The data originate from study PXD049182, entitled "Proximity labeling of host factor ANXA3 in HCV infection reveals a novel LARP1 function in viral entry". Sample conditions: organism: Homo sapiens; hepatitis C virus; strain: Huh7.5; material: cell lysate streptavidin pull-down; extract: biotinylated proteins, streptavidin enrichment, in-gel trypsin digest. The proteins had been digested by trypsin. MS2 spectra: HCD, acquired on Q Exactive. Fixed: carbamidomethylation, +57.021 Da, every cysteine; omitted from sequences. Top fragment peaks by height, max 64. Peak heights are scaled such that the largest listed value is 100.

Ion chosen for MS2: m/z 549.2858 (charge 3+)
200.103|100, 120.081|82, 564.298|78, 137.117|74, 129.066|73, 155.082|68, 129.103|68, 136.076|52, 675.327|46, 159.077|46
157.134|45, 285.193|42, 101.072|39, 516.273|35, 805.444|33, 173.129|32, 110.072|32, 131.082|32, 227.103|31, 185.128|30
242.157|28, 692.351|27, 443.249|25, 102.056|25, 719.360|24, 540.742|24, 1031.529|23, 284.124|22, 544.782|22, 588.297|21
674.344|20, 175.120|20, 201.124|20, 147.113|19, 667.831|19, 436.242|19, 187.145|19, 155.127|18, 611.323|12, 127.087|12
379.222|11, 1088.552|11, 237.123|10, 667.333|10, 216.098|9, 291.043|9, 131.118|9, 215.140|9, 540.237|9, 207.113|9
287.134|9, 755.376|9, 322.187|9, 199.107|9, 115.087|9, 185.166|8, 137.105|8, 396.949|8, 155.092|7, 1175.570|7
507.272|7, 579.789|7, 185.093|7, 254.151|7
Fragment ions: 155.127 -> y1 +K(+8.01), 242.157 -> y2 +S, 379.222 -> y3 +H, 436.242 -> y4 +G, 507.272 -> y5 +A, 564.298 -> y6 +G, 692.351 -> y7 +Q, 805.444 -> y8 +L, 1031.529 -> y10 +PE, 516.273 -> y10^2, 1088.552 -> y11 +G, 544.782 -> y11^2, 1175.570 -> y12 +S, 588.297 -> y12^2, 667.333 -> y14^2 +SA, 129.066 -> b2 +AG, 200.103 -> b3 +A, 137.117 -> y1-H2O, 674.344 -> y7-H2O, 675.327 -> y7-NH3, 579.789 -> y12-NH3^2, 101.072 -> a2, 127.087 -> int(GP-CO), 131.082 -> int(SA-CO), 155.082 -> int(GP), 157.134 -> int(AI-CO), 159.077 -> int(SA), 173.129 -> int(IS-CO), 185.128 -> int(AI), 199.107 -> int(PE-CO), 201.124 -> int(IS), 216.098 -> int(ASG), 227.103 -> int(PE), 284.124 -> int(GPE), 102.056 -> E immonium, 110.072 -> H immonium
Proposed sequence: AGAISASGPELQGAGHSK(+8.01)
How sure: confident, 99%
Alternatives: none close
Modifications: a heavy SILAC label on K18 | Formula: C62[13C]6H112N20[15N]2O25 | Monoisotopic mass: 1644.8311 Da | Matched intensity: 67% | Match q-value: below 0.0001 | Source protein: Neuroblast differentiation-associated protein AHNAK (AHNAK, Q09666) | Residues: 226-243 | Residues whose order the peaks leave open: A1-G2, S5-A6, P9-E10